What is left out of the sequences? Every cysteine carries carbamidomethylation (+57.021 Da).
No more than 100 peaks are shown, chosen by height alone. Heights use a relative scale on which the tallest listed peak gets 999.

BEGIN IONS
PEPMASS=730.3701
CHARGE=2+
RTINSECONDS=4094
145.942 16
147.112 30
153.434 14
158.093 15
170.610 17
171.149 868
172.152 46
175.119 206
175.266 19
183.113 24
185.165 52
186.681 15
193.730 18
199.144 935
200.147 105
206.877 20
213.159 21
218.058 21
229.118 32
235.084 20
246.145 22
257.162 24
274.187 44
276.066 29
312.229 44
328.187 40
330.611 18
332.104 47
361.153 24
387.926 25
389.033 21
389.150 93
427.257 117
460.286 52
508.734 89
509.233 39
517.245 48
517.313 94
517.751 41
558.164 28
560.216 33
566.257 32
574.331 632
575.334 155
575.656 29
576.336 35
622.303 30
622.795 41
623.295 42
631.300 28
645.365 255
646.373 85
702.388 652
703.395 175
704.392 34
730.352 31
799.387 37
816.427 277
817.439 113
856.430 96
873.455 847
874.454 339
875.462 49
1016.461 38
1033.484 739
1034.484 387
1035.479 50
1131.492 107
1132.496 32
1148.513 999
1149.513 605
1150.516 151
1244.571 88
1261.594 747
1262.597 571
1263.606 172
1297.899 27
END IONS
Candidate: VVLDCGNGAGGSVVR [0.99]
PTMs: only the fixed ones | Chemical formula: C59H102N20O21S | Calculated mass: 1458.7249 Da | Share of listed intensity explained: 94% | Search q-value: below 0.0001 | Observed mass: 1458.726 Da | Order not shown by the fragments: S12-V13
Peak identities:
1148.513: y12
199.144: b2
171.149: a2
873.455: y10
1261.594: y13
1033.484: y11
702.388: y8
574.331: y6
1149.513: y12 isotope
1262.597: y13 isotope
1034.484: y11 isotope
874.454: y10 isotope
816.427: y9
645.365: y7
175.119: y1
703.395: y8 isotope
1263.606: y13 2nd isotope
575.334: y6 isotope
1150.516: y12 2nd isotope
427.257: b4
1131.492: y12-NH3
200.147: b2 isotope
856.430: y10-NH3
517.313: y5
389.150: LDC internal
508.734: y11-NH3++
1244.571: y13-NH3
646.373: y7 isotope
460.286: y4
185.165: VL-CO internal
1035.479: y11 2nd isotope
875.462: y10 2nd isotope
517.245: y11++
332.104: CGN internal
172.152: a2 isotope
312.229: b3
274.187: y2
517.751: y11++ isotope
328.187: VLD internal
509.233: y11-NH3++ isotope
1016.461: y11-NH3
576.336: y6 2nd isotope
704.392: y8 2nd isotope
229.118: LD internal
1132.496: y12-NH3 isotope
276.066: DC internal
631.300: y13++
257.162: y2-NH3
213.159: VL internal
218.058: CG internal
158.093: y1-NH3

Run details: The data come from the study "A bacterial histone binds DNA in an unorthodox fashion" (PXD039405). Conditions of this sample: organism: Bdellovibrio bacteriovorus; material: cells; extract: whole cell extract; method: Q Exactive, HCD, 120 min gradient. The proteins were cleaved with trypsin. Precursors were fragmented using HCD.